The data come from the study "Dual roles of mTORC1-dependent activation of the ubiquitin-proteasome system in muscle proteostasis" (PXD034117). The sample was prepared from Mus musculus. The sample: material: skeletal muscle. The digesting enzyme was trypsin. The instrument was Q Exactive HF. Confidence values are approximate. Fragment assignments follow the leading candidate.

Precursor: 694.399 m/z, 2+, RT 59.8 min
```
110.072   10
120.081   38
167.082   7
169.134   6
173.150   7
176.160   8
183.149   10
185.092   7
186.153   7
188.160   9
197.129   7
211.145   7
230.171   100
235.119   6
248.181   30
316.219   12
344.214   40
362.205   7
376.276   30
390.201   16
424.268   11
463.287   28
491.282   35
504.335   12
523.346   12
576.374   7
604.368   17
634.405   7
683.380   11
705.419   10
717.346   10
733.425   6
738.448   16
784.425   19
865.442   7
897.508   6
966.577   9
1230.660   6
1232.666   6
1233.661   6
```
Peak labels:
* 376.276 = y1 +K[+229.1629]
* 523.346 = y2 +F
* 683.380 = y3 +C[+57.0215]
* 784.425 = y4 +T
* 897.508 = y5 +I
* 344.214 = b1 +[+229.1629]-N
* 491.282 = b2 +F
* 604.368 = b3 +I
* 705.419 = b4 +T
* 865.442 = b5 +C[+57.0215]
* 316.219 = a1
* 463.287 = a2
* 576.374 = a3
* 362.205 = int. FIT
* 120.081 = F immonium
* 230.171 = intact tag
Leading candidate: [+229.1629]-NFITC[+57.0215]FK[+229.1629]
Probability: 99%
Mods: a TMT 6/10/11-plex tag on the N-terminus, carbamidomethylation on C5 and a TMT 6/10/11-plex tag on K7; Calculated mass: 1386.7735 Da; Matched intensity: 63%; Bond coverage: 6 of 6; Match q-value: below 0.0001; Stretches of unproven order: none